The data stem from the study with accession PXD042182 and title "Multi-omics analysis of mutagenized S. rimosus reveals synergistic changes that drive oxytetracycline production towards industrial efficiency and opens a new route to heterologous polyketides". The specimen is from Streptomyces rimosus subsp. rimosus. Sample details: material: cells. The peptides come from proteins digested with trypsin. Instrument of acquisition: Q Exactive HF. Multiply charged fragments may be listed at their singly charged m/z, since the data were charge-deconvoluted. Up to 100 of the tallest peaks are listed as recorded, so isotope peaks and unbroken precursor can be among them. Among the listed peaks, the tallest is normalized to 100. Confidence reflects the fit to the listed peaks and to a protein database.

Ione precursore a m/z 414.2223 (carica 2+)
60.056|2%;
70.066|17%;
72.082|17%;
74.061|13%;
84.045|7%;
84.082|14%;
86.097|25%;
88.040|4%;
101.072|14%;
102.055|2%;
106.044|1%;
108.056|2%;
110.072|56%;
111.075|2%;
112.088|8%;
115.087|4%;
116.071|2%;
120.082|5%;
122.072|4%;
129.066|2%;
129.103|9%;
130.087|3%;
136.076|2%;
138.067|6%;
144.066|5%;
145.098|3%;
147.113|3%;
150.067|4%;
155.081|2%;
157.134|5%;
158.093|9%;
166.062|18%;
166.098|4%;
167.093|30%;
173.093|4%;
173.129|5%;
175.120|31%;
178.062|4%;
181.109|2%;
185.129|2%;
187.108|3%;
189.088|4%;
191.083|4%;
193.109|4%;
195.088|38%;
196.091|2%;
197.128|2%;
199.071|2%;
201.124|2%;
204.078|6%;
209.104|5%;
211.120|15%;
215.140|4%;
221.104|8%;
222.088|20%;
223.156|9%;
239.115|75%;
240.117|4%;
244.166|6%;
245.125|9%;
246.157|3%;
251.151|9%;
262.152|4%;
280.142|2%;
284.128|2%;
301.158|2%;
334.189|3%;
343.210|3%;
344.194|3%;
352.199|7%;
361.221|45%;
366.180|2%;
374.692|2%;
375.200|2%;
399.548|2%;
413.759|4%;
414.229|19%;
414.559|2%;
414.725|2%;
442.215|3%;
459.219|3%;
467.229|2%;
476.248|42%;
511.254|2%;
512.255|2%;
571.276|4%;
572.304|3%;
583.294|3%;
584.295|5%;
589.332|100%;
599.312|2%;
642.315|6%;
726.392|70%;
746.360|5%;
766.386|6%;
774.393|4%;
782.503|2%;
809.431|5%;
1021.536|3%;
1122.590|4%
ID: THLDVSR [very high]
Molecular formula: C34H58N12O12
Error: +0.4 ppm
Intensity explained: 60%
Cleavages seen: 6 of 6
From protein: Transcriptional repressor MprA (SRIMR7_12405, A0ABY3Z397)
Taxon: Streptomyces rimosus
Order not shown by the fragments: none
Peak annotations: 175.120 = y1 | 262.152 = y2 | 361.221 = y3 | 476.248 = y4 | 589.332 = y5 | 726.392 = y6 | 239.115 = b2 | 352.199 = b3 | 467.229 = b4 | 158.093 = y1-NH3 | 245.125 = y2-NH3 | 343.210 = y3-H2O | 344.194 = y3-NH3 | 459.219 = y4-NH3 | 572.304 = y5-NH3 | 221.104 = b2-H2O | 334.189 = b3-H2O | 74.061 = a1 | 211.120 = a2 | 187.108 = internal-VS | 223.156 = internal-HL-CO | 251.151 = internal-HL | 366.180 = internal-HLD | 72.082 = imm(V) | 86.097 = imm(L/I) | 88.040 = imm(D) | 110.072 = imm(H) | 112.088 = imm(R-NH3) | 111.075 = imm(H) isotope | 240.117 = b2 isotope